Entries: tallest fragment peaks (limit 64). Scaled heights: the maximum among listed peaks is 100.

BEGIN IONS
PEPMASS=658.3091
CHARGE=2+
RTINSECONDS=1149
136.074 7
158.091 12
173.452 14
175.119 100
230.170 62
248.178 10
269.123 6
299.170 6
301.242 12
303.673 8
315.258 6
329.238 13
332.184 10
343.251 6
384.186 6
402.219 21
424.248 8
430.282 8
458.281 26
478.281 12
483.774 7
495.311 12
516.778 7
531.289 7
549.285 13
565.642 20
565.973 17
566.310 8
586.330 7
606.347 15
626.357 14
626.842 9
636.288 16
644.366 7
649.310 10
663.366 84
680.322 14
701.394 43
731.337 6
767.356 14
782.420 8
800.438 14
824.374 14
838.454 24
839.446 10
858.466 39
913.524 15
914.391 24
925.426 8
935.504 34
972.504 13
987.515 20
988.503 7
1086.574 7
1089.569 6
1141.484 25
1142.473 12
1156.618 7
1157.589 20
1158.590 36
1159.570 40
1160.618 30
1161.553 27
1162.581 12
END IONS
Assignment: [TMT6plex]-GDFMSGTTDR 99%
Mods: a TMT 6/10/11-plex tag on the N-terminus
Matched intensity: 29%
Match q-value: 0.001
What each peak is: 175.12 (y(1) +R); 636.29 (y(6)); 914.39 (y(8) +FM); 402.22 (b(2) +[TMT6plex]-GD); 549.29 (b(3) +F); 680.32 (b(4) +M); 767.36 (b(5) +S); 824.37 (b(6) +G); 925.43 (b(7) +T); 1141.48 (b(9) +TD); 158.09 (y(1)-NH3); 649.31 (precursor-H2O²⁺); 230.17 (intact tag)

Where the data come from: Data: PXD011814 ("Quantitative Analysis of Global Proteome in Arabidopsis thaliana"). In terms of species, the sample is from Arabidopsis thaliana. Experimental condition: material: seedling. The proteins were cleaved with trypsin. Fragmentation: HCD; instrument: Q Exactive.